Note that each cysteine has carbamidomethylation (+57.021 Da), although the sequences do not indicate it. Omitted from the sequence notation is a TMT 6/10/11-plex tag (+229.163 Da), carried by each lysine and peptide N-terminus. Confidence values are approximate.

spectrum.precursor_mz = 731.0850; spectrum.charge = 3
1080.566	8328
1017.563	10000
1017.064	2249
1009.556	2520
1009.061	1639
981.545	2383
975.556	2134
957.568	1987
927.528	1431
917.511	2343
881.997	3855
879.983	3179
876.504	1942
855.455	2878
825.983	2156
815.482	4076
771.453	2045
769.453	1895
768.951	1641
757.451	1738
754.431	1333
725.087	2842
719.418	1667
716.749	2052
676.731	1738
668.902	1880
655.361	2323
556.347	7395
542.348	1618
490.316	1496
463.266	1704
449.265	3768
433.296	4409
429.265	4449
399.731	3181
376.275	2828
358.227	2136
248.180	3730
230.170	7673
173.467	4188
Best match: GAAPEVKPQGFW[Dioxidation]GK
Reliability: 0.85
Also possible: none
Modified residues: dioxidation on W12; Theoretical neutral mass: 2190.2406 Da; Protein's organism: Chaetomium thermophilum; Observed mass: 2190.233 Da; Order not fixed by the main ion series: G1-A2, P4-E5, P8-Q9, G10-W12
Ion assignments:
ion	m/z
y1 +K	376.275
y2 +G	433.296
y5 +GFW[Dioxidation]	855.455
y7 +PQ	1080.566
y8++ +K	719.418
y9++ +V	768.951
y11++ +PE	881.997
y12++ +A	917.511
b2 +GA	358.227
b3 +A	429.265
b5 +PE	655.361
b6 +V	754.431
b7++ +K	556.347
b9++ +PQ	668.902
b12++ +GFW[Dioxidation]	879.983
prec-H2O+++	725.087
whole tag	230.170
y9++ M+1	769.453

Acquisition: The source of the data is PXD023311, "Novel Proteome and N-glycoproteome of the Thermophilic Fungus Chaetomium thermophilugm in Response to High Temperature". Organism: Thermochaetoides thermophila. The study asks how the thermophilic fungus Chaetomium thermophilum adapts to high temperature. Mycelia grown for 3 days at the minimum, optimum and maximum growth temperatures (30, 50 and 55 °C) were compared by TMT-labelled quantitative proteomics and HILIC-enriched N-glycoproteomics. Sample details: strain: CGMCC 3.17990; material: mycelium; medium: CCM medium; time: 3 days growth; temperature: 30, 50 and 55 °C mixed in one TMT set; fraction: 16. Digestion of the proteins employed trypsin. The instrument in this experiment was Q Exactive Plus; ions were fragmented by HCD.